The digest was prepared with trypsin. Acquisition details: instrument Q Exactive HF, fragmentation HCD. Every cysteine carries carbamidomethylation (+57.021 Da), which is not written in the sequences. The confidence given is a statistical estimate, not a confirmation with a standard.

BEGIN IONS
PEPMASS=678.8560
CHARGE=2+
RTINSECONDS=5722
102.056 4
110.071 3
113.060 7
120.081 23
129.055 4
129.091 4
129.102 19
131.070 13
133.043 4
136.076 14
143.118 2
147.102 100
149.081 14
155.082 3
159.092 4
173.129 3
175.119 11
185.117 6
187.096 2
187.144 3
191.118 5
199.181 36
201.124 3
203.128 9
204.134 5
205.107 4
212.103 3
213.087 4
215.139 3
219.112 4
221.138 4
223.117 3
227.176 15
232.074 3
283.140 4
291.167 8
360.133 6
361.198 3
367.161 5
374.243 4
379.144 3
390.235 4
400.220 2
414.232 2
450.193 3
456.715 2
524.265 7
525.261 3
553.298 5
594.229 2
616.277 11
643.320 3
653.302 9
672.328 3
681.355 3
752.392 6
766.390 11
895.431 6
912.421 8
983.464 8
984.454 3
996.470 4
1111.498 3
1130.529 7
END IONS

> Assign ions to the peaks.
y2 +GK = 204.134 | y3 +S = 291.167 | y4 +V = 390.235 | y5 +Y = 553.298 | y6 +Q = 681.355 | y7 +A = 752.392 | y8 +C = 912.421 | y8^2 = 456.715 | y9 +A = 983.464 | y10 +F = 1130.529 | b2 +LI = 227.176 | b3 +F = 374.243 | y1-H2O = 129.102 | a2 = 199.181 | internal-CAQ = 360.133 | internal-FAC = 379.144 | Imm-F = 120.081 | Imm-C(cam) = 133.043 | Imm-Y = 136.076

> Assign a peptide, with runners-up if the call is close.
LIFACAQYVSGK
Assignment confidence: 99%
Other candidates: n/a
Probably mixed in: IKDGEEPGPDTELEYWR (3+), giving y1 = 175.119 | y2 = 361.198 | b4 = 414.232 | y4 = 653.302 | y5 = 766.390 | y6 = 895.431 | y8 = 1111.498